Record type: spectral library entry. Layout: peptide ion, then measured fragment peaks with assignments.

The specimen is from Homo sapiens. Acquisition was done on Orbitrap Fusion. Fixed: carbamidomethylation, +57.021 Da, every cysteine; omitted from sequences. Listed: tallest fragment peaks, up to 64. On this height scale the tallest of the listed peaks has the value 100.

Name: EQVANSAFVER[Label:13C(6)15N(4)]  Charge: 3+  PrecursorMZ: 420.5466
120.081 51 immonium F
122.084 3
129.066 9
131.081 3
143.118 3 internal VA-28
157.060 4
167.103 4
171.113 4 internal VA
173.128 4
183.113 3
184.072 3 internal NS-18
185.127 40 y1
186.087 4 internal AN
191.118 3
201.123 5 internal VE-28
202.082 5 internal NS
212.103 5
219.149 16 internal FV-28
223.071 2
229.118 4 internal VE
233.129 2
240.098 25 b2-18
244.165 5
247.144 6 internal FV
255.109 7 internal ANS-18
258.108 15 b2
273.119 5 internal ANS
278.136 9
280.657 3 y4^2
285.156 4 internal VAN
288.625 4
294.145 3
296.147 10
297.140 4 y2-17
299.135 2
306.143 2 internal SAF
310.104 2
311.171 10
314.170 23 y2
322.140 3
327.129 3
327.167 3
339.167 28 b3-18
354.177 4
357.177 8 b3
395.215 5
410.203 6 b4-18
412.236 3
413.238 49 y3
428.214 5 b4
429.243 2
542.272 5
542.334 2
559.306 5
560.306 100 y4
593.268 5
594.257 3
611.278 8 b6-18
612.273 4 b6-18+i
629.289 5 b6
631.343 9 y5
641.398 5
718.375 4 y6
742.445 2
Match probability: 99%